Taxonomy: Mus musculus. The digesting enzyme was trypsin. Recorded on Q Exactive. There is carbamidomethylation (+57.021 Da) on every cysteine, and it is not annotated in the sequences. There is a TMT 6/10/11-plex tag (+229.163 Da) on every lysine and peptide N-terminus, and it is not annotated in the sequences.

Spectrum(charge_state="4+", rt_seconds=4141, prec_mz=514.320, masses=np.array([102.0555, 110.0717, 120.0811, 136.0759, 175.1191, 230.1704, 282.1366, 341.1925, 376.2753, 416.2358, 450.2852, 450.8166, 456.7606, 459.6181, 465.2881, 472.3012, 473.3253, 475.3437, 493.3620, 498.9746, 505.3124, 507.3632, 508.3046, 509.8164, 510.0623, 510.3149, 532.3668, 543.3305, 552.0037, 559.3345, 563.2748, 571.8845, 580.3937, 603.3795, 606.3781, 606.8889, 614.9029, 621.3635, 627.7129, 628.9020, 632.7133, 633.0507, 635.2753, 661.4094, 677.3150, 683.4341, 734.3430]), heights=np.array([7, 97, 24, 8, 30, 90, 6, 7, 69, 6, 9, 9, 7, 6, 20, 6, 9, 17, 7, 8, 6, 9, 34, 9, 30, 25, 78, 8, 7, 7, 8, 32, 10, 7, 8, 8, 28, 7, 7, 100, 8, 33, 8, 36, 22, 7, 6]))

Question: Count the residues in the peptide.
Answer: The peptide is 12 residues long.

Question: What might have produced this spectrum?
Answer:
- IISKIENHEGVK - very strong

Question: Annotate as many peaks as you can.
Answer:
376.28: y1 +K
475.34: y2 +V
532.37: y3 +G
661.41: y4 +E
456.76: y6(2+) +NH
450.82: b4(2+)
507.36: b5(2+) +I
571.88: b6(2+) +E
628.90: b7(2+) +N
465.29: b8(3+) +H
508.30: b9(3+) +E
509.82: precursor-H2O(4+)
510.06: precursor-NH3(4+)
102.06: immonium E
110.07: immonium H
230.17: whole tag
510.31: precursor-NH3(4+) 13C

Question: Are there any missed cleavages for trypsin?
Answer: Missed after K4; count 1.

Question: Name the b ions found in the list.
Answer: b4, b5, b6, b7, b8 and b9.

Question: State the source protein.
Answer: Pyruvate kinase PKLR (Pklr, P53657), residues 310 to 321.

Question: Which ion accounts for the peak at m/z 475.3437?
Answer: Identity of m/z 475.3437: y2 - the last 2 residues (VK), charge 1+.